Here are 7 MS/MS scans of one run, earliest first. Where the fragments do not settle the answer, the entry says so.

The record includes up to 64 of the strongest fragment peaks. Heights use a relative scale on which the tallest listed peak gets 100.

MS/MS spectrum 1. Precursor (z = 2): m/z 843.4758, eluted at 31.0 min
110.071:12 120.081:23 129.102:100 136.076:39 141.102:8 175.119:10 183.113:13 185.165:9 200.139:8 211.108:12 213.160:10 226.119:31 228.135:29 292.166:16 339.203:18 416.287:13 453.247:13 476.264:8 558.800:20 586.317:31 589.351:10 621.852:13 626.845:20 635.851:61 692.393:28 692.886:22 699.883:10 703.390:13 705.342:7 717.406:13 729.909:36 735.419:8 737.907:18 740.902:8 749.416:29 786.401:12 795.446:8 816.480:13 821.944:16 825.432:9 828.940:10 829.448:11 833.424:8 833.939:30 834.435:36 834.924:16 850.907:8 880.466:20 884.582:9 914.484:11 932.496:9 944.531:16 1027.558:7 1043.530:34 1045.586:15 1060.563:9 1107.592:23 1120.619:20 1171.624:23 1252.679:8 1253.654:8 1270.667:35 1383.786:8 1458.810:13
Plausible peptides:
#1 LNPQIHLQYYKVLG, 99%
Explained intensity: 34%
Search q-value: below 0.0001
Residues whose order the peaks leave open: L1-N2, P3-Q4, L13-G14
Assigned peaks:
110.071 12 immonium H
120.081 23 ?
129.102 100 ?
136.076 39 immonium Y
141.102 8 ?
175.119 10 ?
183.113 13 ?
185.165 9 ?
200.139 8 a2
211.108 12 b2-NH3
213.160 10 ?
226.119 31 ?
228.135 29 b2
292.166 16 ?
339.203 18 int(PQI)
416.287 13 y4
453.247 13 b4
476.264 8 int(PQIH)
558.800 20 ?
586.317 31 ?
589.351 10 int(PQIHL)
621.852 13 ?
626.845 20 ?
635.851 61 ?
692.393 28 ?
692.886 22 ?
699.883 10 b11(2+)
703.390 13 b6
705.342 7 ?
717.406 13 int(PQIHLQ)
729.909 36 y12(2+)
735.419 8 ?
737.907 18 ?
740.902 8 b12-NH3(2+)
749.416 29 b12(2+)
786.401 12 ?
795.446 8 ?
816.480 13 b7
821.944 16 ?
825.432 9 ?
828.940 10 ?
829.448 11 ?
833.424 8 ?
833.939 30 ?
834.435 36 ?
834.924 16 ?
850.907 8 ?
880.466 20 ?
884.582 9 ?
914.484 11 ?
932.496 9 ?
944.531 16 b8
1027.558 7 ?
1043.530 34 ?
1045.586 15 ?
1060.563 9 ?
1107.592 23 b9
1120.619 20 y9
1171.624 23 ?
1252.679 8 ?
1253.654 8 ?
1270.667 35 b10
1383.786 8 ?
1458.810 13 y12

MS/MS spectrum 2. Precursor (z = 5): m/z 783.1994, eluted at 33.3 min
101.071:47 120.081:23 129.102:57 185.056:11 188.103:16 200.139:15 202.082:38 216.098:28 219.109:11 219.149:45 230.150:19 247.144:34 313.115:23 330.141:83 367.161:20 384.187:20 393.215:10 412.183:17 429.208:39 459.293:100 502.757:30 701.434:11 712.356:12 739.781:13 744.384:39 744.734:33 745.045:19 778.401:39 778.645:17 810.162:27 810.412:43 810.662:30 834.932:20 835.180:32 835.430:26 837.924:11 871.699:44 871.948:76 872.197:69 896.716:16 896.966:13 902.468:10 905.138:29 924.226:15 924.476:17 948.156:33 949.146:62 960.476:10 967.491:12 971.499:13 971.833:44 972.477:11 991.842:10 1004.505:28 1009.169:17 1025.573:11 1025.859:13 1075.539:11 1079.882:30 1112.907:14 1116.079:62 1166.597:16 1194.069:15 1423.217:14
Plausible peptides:
#1 SNQVFVYTKPGMDITPTVMKELNKDAPEGFDPSKK, 90%
Explained intensity: 52%
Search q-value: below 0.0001
Residues whose order the peaks leave open: S1-N2, Y7-T8, P10-I14, P16-V18, M19-K20, E21-D25, P27-E28, G29-D31, P32-K35
Assigned peaks:
101.071 47 immonium Q
120.081 23 immonium F
129.102 57 y1-H2O
185.056 11 b2-NH3
188.103 16 ?
200.139 15 ?
202.082 38 b2
216.098 28 ?
219.109 11 ?
219.149 45 int(VF-CO)
230.150 19 y4(2+)
247.144 34 int(VF)
313.115 23 b3-NH3
330.141 83 b3
367.161 20 ?
384.187 20 ?
393.215 10 int(YTK)
412.183 17 b4-NH3
429.208 39 b4
459.293 100 y4
502.757 30 y9(2+)
701.434 11 ?
712.356 12 ?
739.781 13 ?
744.384 39 y20(3+)
744.734 33 ?
745.045 19 ?
778.401 39 y7
778.645 17 ?
810.162 27 ?
810.412 43 ?
810.662 30 ?
834.932 20 ?
835.180 32 ?
835.430 26 ?
837.924 11 y15(2+)
871.699 44 ?
871.948 76 ?
872.197 69 ?
896.716 16 ?
896.966 13 ?
902.468 10 ?
905.138 29 ?
924.226 15 ?
924.476 17 ?
948.156 33 ?
949.146 62 y26(3+)
960.476 10 ?
967.491 12 y17(2+)
971.499 13 ?
971.833 44 ?
972.477 11 ?
991.842 10 y27(3+)
1004.505 28 y9
1009.169 17 ?
1025.573 11 ?
1025.859 13 ?
1075.539 11 y10
1079.882 30 y29(3+)
1112.907 14 y30(3+)
1116.079 62 y20(2+)
1166.597 16 y21(2+)
1194.069 15 ?
1423.217 14 y26(2+)

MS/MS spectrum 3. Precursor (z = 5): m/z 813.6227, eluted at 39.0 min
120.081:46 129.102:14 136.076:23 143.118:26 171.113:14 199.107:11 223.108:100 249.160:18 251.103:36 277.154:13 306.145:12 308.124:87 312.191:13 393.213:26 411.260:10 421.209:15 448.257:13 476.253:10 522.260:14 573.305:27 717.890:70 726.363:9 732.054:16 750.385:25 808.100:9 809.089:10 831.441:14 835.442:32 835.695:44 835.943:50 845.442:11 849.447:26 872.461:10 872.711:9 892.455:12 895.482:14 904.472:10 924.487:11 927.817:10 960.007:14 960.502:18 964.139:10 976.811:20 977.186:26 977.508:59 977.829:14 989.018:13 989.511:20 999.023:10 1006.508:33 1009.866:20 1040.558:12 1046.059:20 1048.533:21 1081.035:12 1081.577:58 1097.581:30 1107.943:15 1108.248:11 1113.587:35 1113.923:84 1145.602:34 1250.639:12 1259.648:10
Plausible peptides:
#1 SYGITGFPTLVFADAQGRPVHTVVGYANPAQVMQDTKK, 90%
Explained intensity: 50%
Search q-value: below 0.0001
Residues whose order the peaks leave open: S1-Y2, G6-F7, P8-L10, V11-F12, A13-A27, M33-K38
Assigned peaks:
120.081 46 immonium F
129.102 14 y1-H2O
136.076 23 immonium Y
143.118 26 ?
171.113 14 ?
199.107 11 ?
223.108 100 a2
249.160 18 ?
251.103 36 b2
277.154 13 ?
306.145 12 int(TGF)
308.124 87 b3
312.191 13 int(PTL)
393.213 26 a4
411.260 10 int(PTLV)
421.209 15 b4
448.257 13 ?
476.253 10 ?
522.260 14 b5
573.305 27 y10(2+)
717.890 70 ?
726.363 9 ?
732.054 16 ?
750.385 25 y6
808.100 9 ?
809.089 10 ?
831.441 14 y7-H2O
835.442 32 ?
835.695 44 ?
835.943 50 ?
845.442 11 ?
849.447 26 y7
872.461 10 ?
872.711 9 ?
892.455 12 ?
895.482 14 ?
904.472 10 ?
924.487 11 ?
927.817 10 y26(3+)
960.007 14 ?
960.502 18 ?
964.139 10 ?
976.811 20 ?
977.186 26 ?
977.508 59 y8
977.829 14 ?
989.018 13 ?
989.511 20 ?
999.023 10 ?
1006.508 33 ?
1009.866 20 y28(3+)
1040.558 12 ?
1046.059 20 ?
1048.533 21 y9
1081.035 12 ?
1081.577 58 ?
1097.581 30 ?
1107.943 15 ?
1108.248 11 ?
1113.587 35 y31(3+)
1113.923 84 y31(3+)+i
1145.602 34 y10
1250.639 12 ?
1259.648 10 y11

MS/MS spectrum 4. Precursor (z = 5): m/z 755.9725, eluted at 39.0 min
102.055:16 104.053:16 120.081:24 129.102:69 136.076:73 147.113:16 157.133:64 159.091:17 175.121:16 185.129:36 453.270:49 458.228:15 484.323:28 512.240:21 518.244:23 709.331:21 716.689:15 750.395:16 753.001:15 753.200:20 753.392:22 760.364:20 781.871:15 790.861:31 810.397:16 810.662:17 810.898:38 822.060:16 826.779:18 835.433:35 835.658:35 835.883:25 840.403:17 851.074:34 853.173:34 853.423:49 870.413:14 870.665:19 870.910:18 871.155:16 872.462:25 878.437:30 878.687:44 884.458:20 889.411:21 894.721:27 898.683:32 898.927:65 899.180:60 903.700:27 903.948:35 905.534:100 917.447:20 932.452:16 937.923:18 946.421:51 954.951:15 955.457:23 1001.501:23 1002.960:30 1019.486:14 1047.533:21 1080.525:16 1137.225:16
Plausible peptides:
#1 ALLAEHQYTSAYDYLKTAEEGYEKEGMAEPLVR, 60%
Assigned peaks:
102.055 16 immonium E
104.053 16 immonium M
120.081 24 ?
129.102 69 ?
136.076 73 immonium Y
147.113 16 ?
157.133 64 a2
159.091 17 ?
175.121 16 y1
185.129 36 b2
453.270 49 ?
458.228 15 ?
484.323 28 y4
512.240 21 ?
518.244 23 ?
709.331 21 ?
716.689 15 ?
750.395 16 ?
753.001 15 ?
753.200 20 ?
753.392 22 ?
760.364 20 ?
781.871 15 ?
790.861 31 ?
810.397 16 ?
810.662 17 ?
810.898 38 ?
822.060 16 ?
826.779 18 ?
835.433 35 ?
835.658 35 ?
835.883 25 ?
840.403 17 ?
851.074 34 ?
853.173 34 ?
853.423 49 ?
870.413 14 b15(2+)
870.665 19 ?
870.910 18 b15(2+)+i
871.155 16 ?
872.462 25 y8
878.437 30 ?
878.687 44 ?
884.458 20 ?
889.411 21 ?
894.721 27 ?
898.683 32 ?
898.927 65 ?
899.180 60 ?
903.700 27 ?
903.948 35 ?
905.534 100 ?
917.447 20 ?
932.452 16 ?
937.923 18 ?
946.421 51 ?
954.951 15 y17(2+)
955.457 23 y17(2+)+i
1001.501 23 y9
1002.960 30 ?
1019.486 14 ?
1047.533 21 ?
1080.525 16 ?
1137.225 16 ?

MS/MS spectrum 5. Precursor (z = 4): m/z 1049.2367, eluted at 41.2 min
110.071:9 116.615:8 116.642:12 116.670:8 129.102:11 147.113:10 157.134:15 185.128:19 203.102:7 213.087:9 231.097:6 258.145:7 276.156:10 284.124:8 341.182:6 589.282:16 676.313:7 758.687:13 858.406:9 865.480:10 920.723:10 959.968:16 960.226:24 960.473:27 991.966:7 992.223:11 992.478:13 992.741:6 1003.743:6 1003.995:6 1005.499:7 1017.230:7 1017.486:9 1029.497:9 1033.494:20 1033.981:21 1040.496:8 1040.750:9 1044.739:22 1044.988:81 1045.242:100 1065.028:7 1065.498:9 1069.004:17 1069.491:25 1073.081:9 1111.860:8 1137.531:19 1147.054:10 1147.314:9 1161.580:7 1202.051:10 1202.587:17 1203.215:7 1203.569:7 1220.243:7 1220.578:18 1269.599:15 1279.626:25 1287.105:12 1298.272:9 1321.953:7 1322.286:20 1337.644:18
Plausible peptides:
#1 ETASFEALRPSSDMVGLEHAFNLATRENEEWSPSEEK, 90%
Explained intensity: 52%
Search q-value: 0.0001
Residues whose order the peaks leave open: E1-T2, S4-F5, E6-R9, P10-V15, G16-L17, F21-W31, P33-S34
Assigned peaks:
110.071 9 immonium H
116.615 8 ?
116.642 12 ?
116.670 8 ?
129.102 11 y1-H2O
147.113 10 y1
157.134 15 ?
185.128 19 ?
203.102 7 y3(2+)
213.087 9 b2-H2O
231.097 6 b2
258.145 7 y2-H2O
276.156 10 y2
284.124 8 b3-H2O
341.182 6 ?
589.282 16 y5
676.313 7 y6
758.687 13 y19(3+)
858.406 9 y22(3+)
865.480 10 ?
920.723 10 ?
959.968 16 ?
960.226 24 ?
960.473 27 ?
991.966 7 ?
992.223 11 ?
992.478 13 ?
992.741 6 ?
1003.743 6 ?
1003.995 6 ?
1005.499 7 b9
1017.230 7 ?
1017.486 9 ?
1029.497 9 b19(2+)
1033.494 20 y17(2+)
1033.981 21 ?
1040.496 8 ?
1040.750 9 ?
1044.739 22 prec-H2O(4+)
1044.988 81 prec-NH3(4+)
1045.242 100 prec-NH3(4+)+i
1065.028 7 ?
1065.498 9 ?
1069.004 17 y18(2+)
1069.491 25 ?
1073.081 9 ?
1111.860 8 ?
1137.531 19 y19(2+)
1147.054 10 ?
1147.314 9 ?
1161.580 7 ?
1202.051 10 y20(2+)
1202.587 17 ?
1203.215 7 ?
1203.569 7 ?
1220.243 7 y32(3+)
1220.578 18 y32(3+)+i
1269.599 15 ?
1279.626 25 ?
1287.105 12 y22(2+)
1298.272 9 y34(3+)
1321.953 7 y35(3+)
1322.286 20 y35(3+)+i
1337.644 18 ?

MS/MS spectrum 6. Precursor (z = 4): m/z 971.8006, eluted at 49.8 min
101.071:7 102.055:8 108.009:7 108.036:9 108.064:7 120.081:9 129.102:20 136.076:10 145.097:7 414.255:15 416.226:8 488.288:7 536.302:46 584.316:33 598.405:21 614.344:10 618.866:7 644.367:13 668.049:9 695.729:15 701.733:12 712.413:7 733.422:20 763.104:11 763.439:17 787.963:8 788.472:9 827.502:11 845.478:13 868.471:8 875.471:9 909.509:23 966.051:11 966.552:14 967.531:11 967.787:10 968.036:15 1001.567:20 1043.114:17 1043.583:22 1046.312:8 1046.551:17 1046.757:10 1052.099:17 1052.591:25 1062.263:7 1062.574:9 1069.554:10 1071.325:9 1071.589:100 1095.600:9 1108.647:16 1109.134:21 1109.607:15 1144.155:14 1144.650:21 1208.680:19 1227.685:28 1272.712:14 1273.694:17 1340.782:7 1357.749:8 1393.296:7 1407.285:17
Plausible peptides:
#1 RPLLVACDLVRPAAVDQLATLAEQIGVPVYKPAPGSR, 99%
Explained intensity: 67%
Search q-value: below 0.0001
Residues whose order the peaks leave open: R1-D8, L9-R11, P12-V15, P28-V29, P32-A33, P34-R37
Assigned peaks:
101.071 7 immonium Q
102.055 8 immonium E
108.009 7 ?
108.036 9 ?
108.064 7 ?
120.081 9 ?
129.102 20 ?
136.076 10 immonium Y
145.097 7 ?
414.255 15 ?
416.226 8 y4
488.288 7 int(PVYK)
536.302 46 y10(2+)
584.316 33 y6
598.405 21 ?
614.344 10 y12(2+)
618.866 7 b11(2+)
644.367 13 b18(3+)
668.049 9 b19(3+)
695.729 15 ?
701.733 12 b20(3+)
712.413 7 y7
733.422 20 ?
763.104 11 b22(3+)
763.439 17 b22(3+)+i
787.963 8 b15(2+)
788.472 9 b15(2+)+i
827.502 11 ?
845.478 13 b16(2+)
868.471 8 b8
875.471 9 y8
909.509 23 b17(2+)
966.051 11 b18(2+)
966.552 14 b18(2+)+i
967.531 11 prec-NH3(4+)
967.787 10 prec-NH3(4+)+i
968.036 15 prec-NH3(4+)+2i
1001.567 20 b19(2+)
1043.114 17 ?
1043.583 22 b20-NH3(2+)
1046.312 8 ?
1046.551 17 ?
1046.757 10 ?
1052.099 17 b20(2+)
1052.591 25 ?
1062.263 7 ?
1062.574 9 ?
1069.554 10 ?
1071.325 9 ?
1071.589 100 y10
1095.600 9 ?
1108.647 16 b21(2+)
1109.134 21 ?
1109.607 15 ?
1144.155 14 b22(2+)
1144.650 21 b22(2+)+i
1208.680 19 b23(2+)
1227.685 28 y12
1272.712 14 b24(2+)
1273.694 17 ?
1340.782 7 y13
1357.749 8 b26(2+)
1393.296 7 ?
1407.285 17 b27(2+)

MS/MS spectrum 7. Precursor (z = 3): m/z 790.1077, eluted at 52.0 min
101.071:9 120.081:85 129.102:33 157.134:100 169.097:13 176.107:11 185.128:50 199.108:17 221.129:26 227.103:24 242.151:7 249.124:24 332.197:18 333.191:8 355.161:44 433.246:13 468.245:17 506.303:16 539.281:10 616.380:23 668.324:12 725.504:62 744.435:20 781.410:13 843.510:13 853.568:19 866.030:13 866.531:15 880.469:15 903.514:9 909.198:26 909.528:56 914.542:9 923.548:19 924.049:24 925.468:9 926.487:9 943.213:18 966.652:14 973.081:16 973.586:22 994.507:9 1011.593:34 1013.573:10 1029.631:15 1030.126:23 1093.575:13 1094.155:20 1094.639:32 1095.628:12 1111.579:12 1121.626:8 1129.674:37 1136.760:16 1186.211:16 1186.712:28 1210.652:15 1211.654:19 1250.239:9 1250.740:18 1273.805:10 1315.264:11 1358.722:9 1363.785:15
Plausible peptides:
#1 AFLELDHVSVVFPAVQGLLSAR, 90%
Explained intensity: 23%
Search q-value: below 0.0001
Residues whose order the peaks leave open: A1-L3, E4-V8, S9-V10, G17-L19, S20-R22
Assigned peaks:
101.071 9 immonium Q
120.081 85 immonium F
129.102 33 ?
157.134 100 ?
169.097 13 ?
176.107 11 ?
185.128 50 ?
199.108 17 ?
221.129 26 ?
227.103 24 ?
242.151 7 ?
249.124 24 ?
332.197 18 b3
333.191 8 y3
355.161 44 ?
433.246 13 ?
468.245 17 ?
506.303 16 y10(2+)
539.281 10 ?
616.380 23 y6
668.324 12 ?
725.504 62 ?
744.435 20 y7
781.410 13 ?
843.510 13 y8
853.568 19 ?
866.030 13 ?
866.531 15 ?
880.469 15 ?
903.514 9 ?
909.198 26 ?
909.528 56 ?
914.542 9 y9
923.548 19 ?
924.049 24 ?
925.468 9 b8
926.487 9 ?
943.213 18 ?
966.652 14 ?
973.081 16 ?
973.586 22 ?
994.507 9 b9-H2O
1011.593 34 y10
1013.573 10 ?
1029.631 15 ?
1030.126 23 ?
1093.575 13 b10-H2O
1094.155 20 ?
1094.639 32 ?
1095.628 12 ?
1111.579 12 b10
1121.626 8 ?
1129.674 37 ?
1136.760 16 ?
1186.211 16 ?
1186.712 28 ?
1210.652 15 b11
1211.654 19 b11+i
1250.239 9 ?
1250.740 18 ?
1273.805 10 ?
1315.264 11 ?
1358.722 9 ?
1363.785 15 ?
Likely co-fragmented peptide: AIFTPEQLAELVDSIKEHGIIQPLIVRK [z=4] - 185.13 b2 | 433.25 b4 | 725.50 y6 | 853.57 y7 | 966.65 y8 | 1136.76 y10 | 1273.81 y11

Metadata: Sample: Akkermansia muciniphila ATCC BAA-835. Sample details: strain: MucT (ATCC BAA-835); material: cells; medium: basal medium; treatment: vehicle control; time: 12 h. Proteins were digested with trypsin. Spectra from Orbitrap Exploris 480, fragmentation method HCD.